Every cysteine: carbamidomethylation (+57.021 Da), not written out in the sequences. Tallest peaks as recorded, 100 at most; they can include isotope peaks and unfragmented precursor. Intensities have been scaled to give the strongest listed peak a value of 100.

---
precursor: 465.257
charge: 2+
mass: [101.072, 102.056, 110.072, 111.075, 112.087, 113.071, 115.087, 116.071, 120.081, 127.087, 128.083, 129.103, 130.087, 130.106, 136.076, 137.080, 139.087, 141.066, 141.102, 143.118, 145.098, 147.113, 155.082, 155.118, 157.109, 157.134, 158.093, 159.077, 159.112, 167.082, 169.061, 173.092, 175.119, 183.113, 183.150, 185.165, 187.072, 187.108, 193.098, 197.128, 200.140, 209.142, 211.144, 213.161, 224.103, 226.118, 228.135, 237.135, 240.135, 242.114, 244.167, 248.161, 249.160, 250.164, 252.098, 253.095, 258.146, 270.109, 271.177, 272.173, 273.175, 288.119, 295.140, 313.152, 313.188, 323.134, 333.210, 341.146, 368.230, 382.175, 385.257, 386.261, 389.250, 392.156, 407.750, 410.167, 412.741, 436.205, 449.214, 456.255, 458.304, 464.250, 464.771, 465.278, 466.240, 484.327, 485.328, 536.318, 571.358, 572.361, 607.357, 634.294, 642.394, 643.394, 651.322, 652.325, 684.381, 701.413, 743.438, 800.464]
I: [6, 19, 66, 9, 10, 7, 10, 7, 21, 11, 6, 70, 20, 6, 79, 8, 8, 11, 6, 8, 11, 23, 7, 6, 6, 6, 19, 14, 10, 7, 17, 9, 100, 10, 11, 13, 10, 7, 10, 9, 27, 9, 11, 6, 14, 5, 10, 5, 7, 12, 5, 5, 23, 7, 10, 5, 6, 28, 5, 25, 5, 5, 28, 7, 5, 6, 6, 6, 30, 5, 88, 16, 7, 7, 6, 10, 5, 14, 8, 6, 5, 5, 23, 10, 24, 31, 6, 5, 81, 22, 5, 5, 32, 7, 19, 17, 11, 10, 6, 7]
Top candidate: EGTASVPLR (confidence 0.99)
PTMs: none | Chemical formula: C39H68N12O14 | Monoisotopic mass: 928.4978 Da | Precursor neutral mass: 928.499 Da | Residues the ladder does not order: P7-L8
Marked peaks: 175.119 is y1; 385.257 is y3; 484.327 is y4; 571.358 is y5; 642.394 is y6; 743.438 is y7; 800.464 is y8; 187.072 is b2; 288.119 is b3; 157.109 is y1-H2O; 158.093 is y1-NH3; 271.177 is y2-NH3; 368.230 is y3-NH3; 313.188 is y6-NH3++; 169.061 is b2-H2O; 270.109 is b3-H2O; 341.146 is b4-H2O; 102.056 is a1; 159.077 is a2; 456.255 is p-H2O++; 240.135 is internal ASV-H2O; 258.146 is internal ASV; 112.087 is R-NH3 immonium; 386.261 is y3 13C; 485.328 is y4 13C; 572.361 is y5 13C; 643.394 is y6 13C

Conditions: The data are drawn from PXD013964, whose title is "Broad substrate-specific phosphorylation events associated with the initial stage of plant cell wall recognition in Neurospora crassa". Sample source (organism): Neurospora crassa. Sample conditions: strain: FGSC 2489; genotype: wild type; medium: Vogel's salts, pre-grown on 2% sucrose; treatment: D-xylose; dose: 2 mM; time: 2 minute. Proteins were subjected to digestion with trypsin. For these measurements the instrument was Q Exactive.